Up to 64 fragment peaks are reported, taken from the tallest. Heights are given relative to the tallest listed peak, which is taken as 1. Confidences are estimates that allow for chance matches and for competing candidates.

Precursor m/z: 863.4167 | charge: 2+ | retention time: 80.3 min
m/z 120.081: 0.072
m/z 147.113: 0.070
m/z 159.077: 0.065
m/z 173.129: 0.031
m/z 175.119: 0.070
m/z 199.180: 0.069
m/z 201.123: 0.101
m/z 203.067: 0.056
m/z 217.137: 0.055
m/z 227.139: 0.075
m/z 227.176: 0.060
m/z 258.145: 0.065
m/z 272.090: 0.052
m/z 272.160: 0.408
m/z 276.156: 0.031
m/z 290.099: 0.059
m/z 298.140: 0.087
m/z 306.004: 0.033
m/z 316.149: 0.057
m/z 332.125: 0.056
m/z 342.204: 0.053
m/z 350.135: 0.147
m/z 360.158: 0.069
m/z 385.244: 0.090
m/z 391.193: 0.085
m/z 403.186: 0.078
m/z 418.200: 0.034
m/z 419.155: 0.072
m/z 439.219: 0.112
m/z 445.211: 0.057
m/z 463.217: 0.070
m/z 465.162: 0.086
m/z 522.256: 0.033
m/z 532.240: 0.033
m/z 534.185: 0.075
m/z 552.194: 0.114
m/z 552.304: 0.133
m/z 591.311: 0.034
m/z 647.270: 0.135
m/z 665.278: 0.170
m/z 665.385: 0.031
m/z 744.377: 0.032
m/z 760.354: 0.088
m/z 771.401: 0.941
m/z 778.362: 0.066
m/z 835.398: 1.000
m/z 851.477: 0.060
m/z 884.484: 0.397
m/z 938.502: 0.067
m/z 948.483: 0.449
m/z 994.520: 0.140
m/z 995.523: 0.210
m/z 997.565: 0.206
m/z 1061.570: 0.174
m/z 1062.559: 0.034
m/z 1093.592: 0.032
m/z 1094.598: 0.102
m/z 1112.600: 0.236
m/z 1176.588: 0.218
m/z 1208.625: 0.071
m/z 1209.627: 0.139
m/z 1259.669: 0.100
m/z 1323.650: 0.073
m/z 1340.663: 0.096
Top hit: LSDSFDILPM[Oxidation]TVSER - 0.90
Formula: C74H120N18O27S; Precursor mass error: -5.9 ppm; Backbone bonds with an ion: 10 of 14; Protein's organism: Clostridioides difficile
Assigned peaks: [(175.119, "y1"), (391.193, "y3"), (591.311, "y5"), (835.398, "y7"), (418.200, "y7++"), (948.483, "y8"), (1061.570, "y9"), (1176.588, "y10"), (1323.650, "y11"), (201.123, "b2"), (316.149, "b3"), (403.186, "b4"), (665.278, "b6"), (778.362, "b7"), (771.401, "y7-CH4SO"), (884.484, "y8-CH4SO"), (997.565, "y9-CH4SO"), (1112.600, "y10-CH4SO"), (1259.669, "y11-CH4SO"), (298.140, "b3-H2O"), (532.240, "b5-H2O"), (647.270, "b6-H2O"), (760.354, "b7-H2O"), (173.129, "a2"), (272.090, "int SDS-H2O"), (290.099, "int SDS"), (332.125, "int DSF-H2O"), (342.204, "int DIL"), (350.135, "int DSF"), (445.211, "int PM[Oxidation]TV"), (463.217, "int SFDI"), (465.162, "int DSFD"), (120.081, "imm F")]
Probably mixed in: SAILMDVGSGQILYEK (2+), giving y1 147.113, b2 159.077, b3 272.160, y2 276.156, b4 385.244, y3 439.219, y4 552.304, y5 665.385, y9 994.520, y10 1093.592

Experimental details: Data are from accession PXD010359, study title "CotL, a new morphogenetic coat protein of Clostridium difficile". Biological source: Clostridioides difficile 630. The study characterises CotL, a spore coat protein of Clostridioides difficile needed for assembly of the spore coat and exosporium. Shotgun proteomics of purified spores was used to identify spore proteins. Only one run, from strain 630 spores, is deposited here. Enzyme: trypsin. Instrument used: Q Exactive HF. Fragmentation used: HCD.